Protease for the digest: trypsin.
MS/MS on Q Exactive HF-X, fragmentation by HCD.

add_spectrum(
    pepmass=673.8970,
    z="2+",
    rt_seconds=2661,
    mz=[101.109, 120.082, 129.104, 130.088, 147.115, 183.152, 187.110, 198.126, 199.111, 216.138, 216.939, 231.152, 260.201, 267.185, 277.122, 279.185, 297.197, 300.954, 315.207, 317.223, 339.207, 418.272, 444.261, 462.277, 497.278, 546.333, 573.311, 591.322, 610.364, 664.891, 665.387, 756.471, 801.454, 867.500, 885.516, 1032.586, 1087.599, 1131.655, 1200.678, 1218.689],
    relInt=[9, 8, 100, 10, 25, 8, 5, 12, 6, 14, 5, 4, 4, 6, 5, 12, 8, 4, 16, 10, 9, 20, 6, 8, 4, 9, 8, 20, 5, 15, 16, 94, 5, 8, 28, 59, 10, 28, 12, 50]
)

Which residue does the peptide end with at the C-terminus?
Lysine (K).

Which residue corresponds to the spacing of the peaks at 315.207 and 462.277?
It works out to 147.070, which fits phenylalanine (F) (residue mass 147.068).

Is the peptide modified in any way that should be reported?
Negative.

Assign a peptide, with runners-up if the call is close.
KSVFEPLQTGIK - 99%

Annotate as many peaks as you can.
- a1, 101.109
- immonium F, 120.082
- y1-H2O, 129.104
- y1-NH3, 130.088
- y1, 147.115
- internal-SV, 187.110
- b2-H2O, 198.126
- b2-NH3, 199.111
- b2, 216.138
- y2, 260.201
- internal-FE, 277.122
- b3-H2O, 297.197
- b3, 315.207
- y3, 317.223
- internal-PLQ, 339.207
- y4, 418.272
- b4, 462.277
- internal-PLQTG, 497.278
- y5, 546.333
- b5-H2O, 573.311
- b5, 591.322
- internal-PLQTGI, 610.364
- prec-H2O^2+, 664.891
- prec-NH3^2+, 665.387
- y7, 756.471
- b7, 801.454
- y8-H2O, 867.500
- y8, 885.516
- y9, 1032.586
- b10, 1087.599
- y10, 1131.655
- b11, 1200.678
- y11, 1218.689

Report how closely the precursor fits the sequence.
The calculated m/z is 673.8876, so the error is +14.0 ppm.

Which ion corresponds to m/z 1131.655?
What appears at m/z 1131.655 is y10, namely the last 10 residues (VFEPLQTGIK), charge 1+.